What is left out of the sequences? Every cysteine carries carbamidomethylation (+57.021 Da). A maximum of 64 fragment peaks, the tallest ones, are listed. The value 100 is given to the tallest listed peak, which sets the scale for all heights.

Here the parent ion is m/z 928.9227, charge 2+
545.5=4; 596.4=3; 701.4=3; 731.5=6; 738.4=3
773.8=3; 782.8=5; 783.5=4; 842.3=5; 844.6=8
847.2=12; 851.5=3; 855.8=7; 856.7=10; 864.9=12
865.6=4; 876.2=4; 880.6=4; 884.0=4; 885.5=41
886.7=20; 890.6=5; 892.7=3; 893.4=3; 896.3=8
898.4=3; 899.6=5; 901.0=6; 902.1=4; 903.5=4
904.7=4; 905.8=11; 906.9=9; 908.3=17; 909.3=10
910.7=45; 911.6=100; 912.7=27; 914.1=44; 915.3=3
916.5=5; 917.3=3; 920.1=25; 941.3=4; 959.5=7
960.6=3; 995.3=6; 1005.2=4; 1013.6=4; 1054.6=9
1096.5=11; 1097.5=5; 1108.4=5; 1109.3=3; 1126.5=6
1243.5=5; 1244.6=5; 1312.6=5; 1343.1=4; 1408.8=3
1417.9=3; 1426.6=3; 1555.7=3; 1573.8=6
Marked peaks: 545.5: y4, 731.5: y5 +W, 844.6: y6 +I, 959.5: y7 +D, 1096.5: y8 +H, 1243.5: y9 +F, 701.4: y11^2 +SA, 898.4: b7, 1013.6: b8 +D, 1126.5: b9 +I, 1312.6: b10 +W, 1426.6: b11 +N, 1573.8: b12 +F, 596.4: b5-18, 995.3: b8-18, 1555.7: b12-18, 920.1: p-18^2, 960.6: y7 M+1, 1097.5: y8 M+1
First choice: EYYSAFHDIWNFHK [0.99]
PTMs: none | Formula: C90H113N21O23 | Monoisotopic mass: 1855.8318 Da | Matched intensity: 19% | Cleavages seen: 9 of 13 | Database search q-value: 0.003 | From protein: Nicotinamidase (PNC1, P53184) | Position in protein: 129-142 | Species: Saccharomyces cerevisiae | Measured neutral mass: 1855.831 Da

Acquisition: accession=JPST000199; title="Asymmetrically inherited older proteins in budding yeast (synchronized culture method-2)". Organism(s): Saccharomyces cerevisiae. The sample: run type: fraction series; material: mother cells; time: one synchronized cell cycle from virgin G1 cells; fraction: 14. Protease for the digest: trypsin. The instrument in this experiment was LTQ Orbitrap. Low-resolution MS/MS; allow 0.5 m/z on fragment masses.